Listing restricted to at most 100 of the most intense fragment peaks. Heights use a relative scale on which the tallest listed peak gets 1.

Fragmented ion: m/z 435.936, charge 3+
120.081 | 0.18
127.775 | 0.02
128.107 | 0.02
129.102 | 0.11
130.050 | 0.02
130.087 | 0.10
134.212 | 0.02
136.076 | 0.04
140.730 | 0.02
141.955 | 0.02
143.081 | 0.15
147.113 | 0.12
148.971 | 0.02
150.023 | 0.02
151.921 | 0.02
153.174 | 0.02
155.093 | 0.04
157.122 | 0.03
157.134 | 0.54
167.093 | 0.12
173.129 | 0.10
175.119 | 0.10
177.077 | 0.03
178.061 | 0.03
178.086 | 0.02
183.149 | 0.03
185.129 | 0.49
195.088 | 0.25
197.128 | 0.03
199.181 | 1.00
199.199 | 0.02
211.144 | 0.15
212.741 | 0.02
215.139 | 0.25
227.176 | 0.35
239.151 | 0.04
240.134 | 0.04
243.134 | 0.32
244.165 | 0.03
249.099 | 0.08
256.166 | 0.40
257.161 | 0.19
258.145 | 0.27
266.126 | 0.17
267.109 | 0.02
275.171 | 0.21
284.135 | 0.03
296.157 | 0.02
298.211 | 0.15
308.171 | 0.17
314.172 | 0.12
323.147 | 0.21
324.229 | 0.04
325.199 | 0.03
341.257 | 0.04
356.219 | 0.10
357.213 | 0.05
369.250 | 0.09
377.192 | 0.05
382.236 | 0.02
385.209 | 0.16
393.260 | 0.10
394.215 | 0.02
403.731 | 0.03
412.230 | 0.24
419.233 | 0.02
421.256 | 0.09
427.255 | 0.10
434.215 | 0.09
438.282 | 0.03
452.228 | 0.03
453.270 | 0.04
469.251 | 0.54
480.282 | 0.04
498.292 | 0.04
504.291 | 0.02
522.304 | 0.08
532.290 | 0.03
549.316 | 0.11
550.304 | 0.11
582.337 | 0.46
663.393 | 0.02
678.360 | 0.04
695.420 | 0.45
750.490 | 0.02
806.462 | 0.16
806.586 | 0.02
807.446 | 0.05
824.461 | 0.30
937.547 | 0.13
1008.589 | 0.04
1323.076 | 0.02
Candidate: LLAALELLGHQK
Estimated confidence: 0.99
PTMs: none; Chemical formula: C60H104N16O16; Monoisotopic mass: 1304.7816 Da; Bonds covered: 10 of 11; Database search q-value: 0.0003; Protein's organism: Treponema denticola
Peaks accounted for: 129.102: y1-18; 130.087: y1-17; 143.081: internal AA; 147.113: y1; 157.134: internal LA-28; 167.093: internal GH-28; 185.129: internal LA; 195.088: internal GH; 199.181: a2; 215.139: internal LE-28; 227.176: b2; 243.134: internal LE; 256.166: internal LAA; 257.161: y2-18; 258.145: y2-17; 266.126: internal HQ; 275.171: y2; 298.211: b3; 308.171: internal LGH; 314.172: internal ALE; 323.147: internal GHQ; 341.257: a4; 356.219: internal LEL; 369.250: b4; 385.209: internal AALE; 403.731: y7-18^2+; 412.230: y3; 421.256: internal LLGH; 427.255: internal ALEL; 452.228: y4-17; 469.251: y4; 582.337: y5; 695.420: y6; 824.461: y7; 937.547: y8; 1008.589: y9

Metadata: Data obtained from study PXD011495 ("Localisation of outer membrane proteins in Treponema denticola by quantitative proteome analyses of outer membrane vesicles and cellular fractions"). Organism of origin: Treponema denticola ATCC 35405. Sample details: strain: ATCC 35405. Protease used: trypsin. Spectra from Q Exactive, fragmentation method HCD.